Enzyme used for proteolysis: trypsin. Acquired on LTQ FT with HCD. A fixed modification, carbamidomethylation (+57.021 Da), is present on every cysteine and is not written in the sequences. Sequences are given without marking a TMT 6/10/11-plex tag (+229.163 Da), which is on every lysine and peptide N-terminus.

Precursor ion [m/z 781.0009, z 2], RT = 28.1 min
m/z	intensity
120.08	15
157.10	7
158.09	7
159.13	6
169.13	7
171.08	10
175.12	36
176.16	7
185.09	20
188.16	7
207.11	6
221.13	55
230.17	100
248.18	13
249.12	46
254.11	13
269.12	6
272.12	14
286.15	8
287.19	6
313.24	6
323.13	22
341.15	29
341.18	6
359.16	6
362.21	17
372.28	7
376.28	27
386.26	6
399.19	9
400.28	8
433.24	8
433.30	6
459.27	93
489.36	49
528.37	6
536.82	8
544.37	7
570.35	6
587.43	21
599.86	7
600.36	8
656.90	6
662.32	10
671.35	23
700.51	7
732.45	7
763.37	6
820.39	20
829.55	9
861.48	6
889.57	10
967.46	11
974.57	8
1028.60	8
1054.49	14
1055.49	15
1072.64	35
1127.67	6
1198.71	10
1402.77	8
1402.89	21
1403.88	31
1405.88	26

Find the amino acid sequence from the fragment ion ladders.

The precursor m/z of 781.0009 at charge 2+ translates to a neutral mass of 1559.987 Da.

y ladder, read from the C-terminal end, beginning with water plus a proton (19.018):
y1 376.28: +357.26 = K(+229.16)
y2 489.36: +113.08 = L/I
y4 732.45: +243.09 = tentatively D + Q, or E + N, or G + W, order unknown
y5 861.48: +129.03 = E
y6 974.57: +113.09 = L/I
Gap from the last y ion to MH+: 586.42 = K(+229.16) with the terminal +229.16

Starting from a proton (1.007), the b series reads from the N-terminus:
b1 587.43: +586.42 = K(+229.16) with the terminal +229.16
b2 700.51: +113.08 = L/I
b3 829.55: +129.04 = E
b5 1072.64: +243.09 = tentatively D + Q, or E + N, or G + W, order unknown
Subtract the last b ion from the whole peptide (MH+, less water): 470.34 = tentatively K(+229.16) + L/I, order unknown

Reading, N- to C-terminus: KLE[243.09]LK (unresolved stretches are given as masses). Any L could be I.

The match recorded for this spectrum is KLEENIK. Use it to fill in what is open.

EN weighs 243.086, for the gap of 243.09.
Total: 1559.986 Da calculated, 1559.987 Da from the precursor.

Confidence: 95%
Labelled peaks:
* 230.17 = tag ion
* 376.28 = y1
* 489.36 = y2
* 536.82 = b5 2+
* 587.43 = b1
* 700.51 = b2
* 732.45 = y4
* 829.55 = b3
* 861.48 = y5
* 974.57 = y6
* 1072.64 = b5